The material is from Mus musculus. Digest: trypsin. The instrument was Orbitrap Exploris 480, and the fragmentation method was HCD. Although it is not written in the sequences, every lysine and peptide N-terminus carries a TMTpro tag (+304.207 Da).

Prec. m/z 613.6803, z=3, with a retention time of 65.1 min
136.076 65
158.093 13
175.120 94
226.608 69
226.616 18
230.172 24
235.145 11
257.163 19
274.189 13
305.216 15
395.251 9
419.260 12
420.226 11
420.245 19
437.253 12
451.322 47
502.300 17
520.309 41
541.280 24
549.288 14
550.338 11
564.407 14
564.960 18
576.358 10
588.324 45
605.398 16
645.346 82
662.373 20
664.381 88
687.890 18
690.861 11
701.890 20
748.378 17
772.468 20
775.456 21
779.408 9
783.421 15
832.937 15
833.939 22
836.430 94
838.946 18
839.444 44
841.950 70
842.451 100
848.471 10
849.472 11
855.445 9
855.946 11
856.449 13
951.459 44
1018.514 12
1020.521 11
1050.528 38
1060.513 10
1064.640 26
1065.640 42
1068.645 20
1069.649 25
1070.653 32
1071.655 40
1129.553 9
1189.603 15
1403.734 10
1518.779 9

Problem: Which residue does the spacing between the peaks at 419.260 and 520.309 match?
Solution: The gap amounts to 101.049; the matching residue is threonine (T) at residue mass 101.048.

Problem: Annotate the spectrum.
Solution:
175.120	y1 +R
274.189	y2 +V
437.253	y3 +Y
550.338	y4 +I
664.381	y5 +N
779.408	y6 +D
836.430	y7 +G
951.459	y8 +D
1050.528	y9 +V
419.260	b1 +N
520.309	b2 +T
395.251	b4++ +LR
502.300	b6++ +VD
588.324	b8++ +GD
645.346	b9++ +N
701.890	b10++ +I
783.421	b11++ +Y
158.093	y1-NH3
257.163	y2-NH3
420.226	y3-NH3
1189.603	y10-NH3
1403.734	y12-NH3
772.468	b4-NH3
605.398	a3
136.076	Imm-Y
305.216	intact tag

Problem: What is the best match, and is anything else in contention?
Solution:
1. NTLRVDGDNIYVR	near certain

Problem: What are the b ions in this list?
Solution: b1, b2, b4, b6, b8, b9, b10 and b11.

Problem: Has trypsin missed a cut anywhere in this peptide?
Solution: Missed after R4; count 1.

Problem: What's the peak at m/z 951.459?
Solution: Assignment for m/z 951.459: y8, i.e. the last 8 residues (DGDNIYVR), charge 1+.

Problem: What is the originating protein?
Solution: Band 4.1-like protein 2 (Epb41l2, O70318), residues 596 to 608.